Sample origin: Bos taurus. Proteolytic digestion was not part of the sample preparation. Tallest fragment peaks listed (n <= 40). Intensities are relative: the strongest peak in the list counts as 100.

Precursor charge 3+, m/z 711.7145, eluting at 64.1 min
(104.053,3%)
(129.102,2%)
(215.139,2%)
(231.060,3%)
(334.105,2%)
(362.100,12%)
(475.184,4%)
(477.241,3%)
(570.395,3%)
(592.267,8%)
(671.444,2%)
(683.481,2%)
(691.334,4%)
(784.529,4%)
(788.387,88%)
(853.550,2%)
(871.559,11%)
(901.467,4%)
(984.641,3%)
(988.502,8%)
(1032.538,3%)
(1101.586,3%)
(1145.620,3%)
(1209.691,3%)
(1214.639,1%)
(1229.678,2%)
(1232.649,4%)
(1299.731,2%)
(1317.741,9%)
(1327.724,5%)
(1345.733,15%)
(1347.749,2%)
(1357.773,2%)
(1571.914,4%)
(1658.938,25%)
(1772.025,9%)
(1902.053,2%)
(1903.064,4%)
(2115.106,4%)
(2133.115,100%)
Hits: {"DDMISTLKKISIPVDTSNR": "high, 99%"}
Theoretical neutral mass: 2132.1147 Da
Mass error: +3.3 ppm
Bonds covered: 13 of 18
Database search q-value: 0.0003
Protein: T-complex protein 1 subunit gamma (CCT3, Q3T0K2)
Observed mass: 2132.122 Da
Residues the ladder does not order: T6-L7, T16-R19
Ions assigned: y4 = 477.241, y5 +D = 592.267, y6 +V = 691.334, y7 +P = 788.387, y8 +I = 901.467, y9 +S = 988.502, y10 +I = 1101.586, y11 +K = 1229.678, y12 +K = 1357.773, y14 +TL = 1571.914, y15 +S = 1658.938, y16 +I = 1772.025, y17 +M = 1903.064, b2 +DD = 231.060, b3 +M = 362.100, b4 +I = 475.184, b9 = 1032.538, b10 +I = 1145.620, b11 +S = 1232.649, b12 +I = 1345.733, b11-H2O = 1214.639, b12-H2O = 1327.724, a3 = 334.105, a12 = 1317.741, prec = 2133.115, int TL = 215.139, immonium M = 104.053